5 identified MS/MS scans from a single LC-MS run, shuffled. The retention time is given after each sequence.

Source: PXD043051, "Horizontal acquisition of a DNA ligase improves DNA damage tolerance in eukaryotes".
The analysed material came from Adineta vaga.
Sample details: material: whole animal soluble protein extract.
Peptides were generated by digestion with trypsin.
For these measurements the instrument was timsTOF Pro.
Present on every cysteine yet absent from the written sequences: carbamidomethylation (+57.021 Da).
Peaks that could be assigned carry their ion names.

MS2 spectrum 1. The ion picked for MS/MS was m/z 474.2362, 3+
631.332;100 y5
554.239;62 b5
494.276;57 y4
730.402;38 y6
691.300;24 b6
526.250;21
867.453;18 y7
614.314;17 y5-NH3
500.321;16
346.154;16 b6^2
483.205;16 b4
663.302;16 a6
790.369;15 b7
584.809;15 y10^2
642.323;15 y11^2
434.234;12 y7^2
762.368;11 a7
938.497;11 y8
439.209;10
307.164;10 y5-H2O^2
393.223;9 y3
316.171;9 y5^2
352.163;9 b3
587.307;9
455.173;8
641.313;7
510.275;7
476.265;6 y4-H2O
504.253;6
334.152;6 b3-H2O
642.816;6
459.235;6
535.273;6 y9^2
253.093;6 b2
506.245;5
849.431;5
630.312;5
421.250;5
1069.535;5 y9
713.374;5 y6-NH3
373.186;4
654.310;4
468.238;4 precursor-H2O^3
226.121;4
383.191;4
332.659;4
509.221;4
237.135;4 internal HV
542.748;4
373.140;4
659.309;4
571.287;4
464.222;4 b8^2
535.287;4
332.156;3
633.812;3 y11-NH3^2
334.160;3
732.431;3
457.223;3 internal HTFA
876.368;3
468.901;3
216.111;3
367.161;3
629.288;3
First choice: HDVMAHVHTFAR (confidence 99%)
tR = 18.8 min

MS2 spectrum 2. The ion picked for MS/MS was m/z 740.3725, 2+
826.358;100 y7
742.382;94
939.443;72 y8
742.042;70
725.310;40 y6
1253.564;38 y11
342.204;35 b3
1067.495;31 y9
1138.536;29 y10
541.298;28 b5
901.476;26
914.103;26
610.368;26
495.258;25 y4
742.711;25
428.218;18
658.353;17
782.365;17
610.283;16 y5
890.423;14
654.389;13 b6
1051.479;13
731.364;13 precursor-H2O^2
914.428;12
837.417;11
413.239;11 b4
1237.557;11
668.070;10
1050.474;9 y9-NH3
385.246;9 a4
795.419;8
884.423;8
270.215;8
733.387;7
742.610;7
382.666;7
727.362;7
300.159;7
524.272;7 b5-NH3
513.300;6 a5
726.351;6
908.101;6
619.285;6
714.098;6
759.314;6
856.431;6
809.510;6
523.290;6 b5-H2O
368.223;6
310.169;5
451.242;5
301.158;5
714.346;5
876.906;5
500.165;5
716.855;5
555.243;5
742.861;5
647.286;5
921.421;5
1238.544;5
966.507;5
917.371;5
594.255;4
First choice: ILDAQLTDDGQYK (confidence 99%)
tR = 45.4 min

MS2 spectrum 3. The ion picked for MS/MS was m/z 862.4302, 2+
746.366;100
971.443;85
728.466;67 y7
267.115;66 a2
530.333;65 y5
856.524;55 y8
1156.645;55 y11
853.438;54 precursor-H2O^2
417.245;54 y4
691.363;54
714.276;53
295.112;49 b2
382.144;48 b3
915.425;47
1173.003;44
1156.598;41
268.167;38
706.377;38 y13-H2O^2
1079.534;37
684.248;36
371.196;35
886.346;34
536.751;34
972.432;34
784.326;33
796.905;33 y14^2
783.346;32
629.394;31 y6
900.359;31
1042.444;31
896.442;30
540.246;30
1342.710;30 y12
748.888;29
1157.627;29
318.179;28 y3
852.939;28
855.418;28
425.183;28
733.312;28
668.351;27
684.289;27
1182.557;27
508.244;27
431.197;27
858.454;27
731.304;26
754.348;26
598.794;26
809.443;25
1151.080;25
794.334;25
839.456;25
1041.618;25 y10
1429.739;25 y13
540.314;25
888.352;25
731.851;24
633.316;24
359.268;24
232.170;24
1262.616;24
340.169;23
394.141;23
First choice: MYSWDNAQVVLVGNK (confidence 99%)
tR = 67.0 min

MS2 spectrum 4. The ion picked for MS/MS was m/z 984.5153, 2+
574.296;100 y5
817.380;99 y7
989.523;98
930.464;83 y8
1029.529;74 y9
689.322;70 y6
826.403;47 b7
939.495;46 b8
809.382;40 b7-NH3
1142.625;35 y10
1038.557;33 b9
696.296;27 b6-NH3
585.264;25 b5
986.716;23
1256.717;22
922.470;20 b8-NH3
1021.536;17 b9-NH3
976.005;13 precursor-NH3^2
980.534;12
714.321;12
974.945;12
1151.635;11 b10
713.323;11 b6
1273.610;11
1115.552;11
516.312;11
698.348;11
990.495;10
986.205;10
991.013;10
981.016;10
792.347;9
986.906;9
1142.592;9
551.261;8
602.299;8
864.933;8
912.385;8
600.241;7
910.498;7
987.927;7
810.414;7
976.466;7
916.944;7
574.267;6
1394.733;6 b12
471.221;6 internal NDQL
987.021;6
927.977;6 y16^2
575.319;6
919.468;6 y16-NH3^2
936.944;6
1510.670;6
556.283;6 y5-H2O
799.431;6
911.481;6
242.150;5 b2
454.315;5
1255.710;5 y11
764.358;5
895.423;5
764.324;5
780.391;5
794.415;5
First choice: IQNNDQLIVIQDPSSQR (confidence 99%)
tR = 51.0 min

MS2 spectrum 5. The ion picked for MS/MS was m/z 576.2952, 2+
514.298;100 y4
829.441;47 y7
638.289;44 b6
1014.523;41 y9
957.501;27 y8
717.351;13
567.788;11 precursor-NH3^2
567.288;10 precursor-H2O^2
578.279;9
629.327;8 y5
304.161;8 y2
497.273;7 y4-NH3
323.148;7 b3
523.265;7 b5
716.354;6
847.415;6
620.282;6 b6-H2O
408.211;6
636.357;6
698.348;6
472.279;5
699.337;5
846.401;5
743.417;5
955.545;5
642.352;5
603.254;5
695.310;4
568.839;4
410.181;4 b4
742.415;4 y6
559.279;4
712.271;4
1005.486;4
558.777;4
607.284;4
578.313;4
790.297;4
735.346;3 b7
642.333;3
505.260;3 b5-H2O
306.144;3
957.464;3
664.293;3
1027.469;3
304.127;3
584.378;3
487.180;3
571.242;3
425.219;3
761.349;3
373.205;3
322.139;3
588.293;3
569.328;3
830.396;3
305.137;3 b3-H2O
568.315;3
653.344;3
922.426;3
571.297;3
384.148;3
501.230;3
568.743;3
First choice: HGQSIDPIER (confidence 99%)
tR = 16.2 min